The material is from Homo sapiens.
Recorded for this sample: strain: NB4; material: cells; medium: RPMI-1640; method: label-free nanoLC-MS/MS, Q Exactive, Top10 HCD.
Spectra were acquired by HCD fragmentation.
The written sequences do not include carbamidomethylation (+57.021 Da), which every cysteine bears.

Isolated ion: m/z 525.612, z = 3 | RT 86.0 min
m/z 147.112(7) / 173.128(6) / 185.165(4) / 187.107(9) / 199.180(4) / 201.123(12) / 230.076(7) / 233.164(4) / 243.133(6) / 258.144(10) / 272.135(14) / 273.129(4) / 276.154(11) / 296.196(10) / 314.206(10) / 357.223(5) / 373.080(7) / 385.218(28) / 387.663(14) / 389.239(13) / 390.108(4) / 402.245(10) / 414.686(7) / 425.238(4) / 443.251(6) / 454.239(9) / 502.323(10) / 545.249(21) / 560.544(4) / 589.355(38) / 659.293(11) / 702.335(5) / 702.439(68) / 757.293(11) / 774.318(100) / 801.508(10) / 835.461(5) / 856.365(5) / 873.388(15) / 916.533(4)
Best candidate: RDICNDVLSLLEK, 99%
Elemental formula: C66H115N19O23S | Share of listed intensity explained: 86% | Taxon: Homo sapiens | Observed mass: 1573.814 Da
Assigned peaks: 147.112 [y1], 173.128 [internal-LS-CO], 201.123 [internal-LS], 230.076 [internal-ND], 243.133 [internal-LE], 258.144 [y2-H2O], 272.135 [b2], 273.129 [b4^2+], 276.154 [y2], 296.196 [internal-LSL-H2O], 314.206 [internal-LSL], 357.223 [a3], 385.218 [b3], 387.663 [b6^2+], 389.239 [y3], 390.108 [internal-CND], 443.251 [internal-SLLE], 502.323 [y4], 545.249 [b4], 589.355 [y5], 659.293 [b5], 702.439 [y6], 757.293 [b6-NH3], 774.318 [b6], 801.508 [y7], 856.365 [b7-NH3], 873.388 [b7], 916.533 [y8]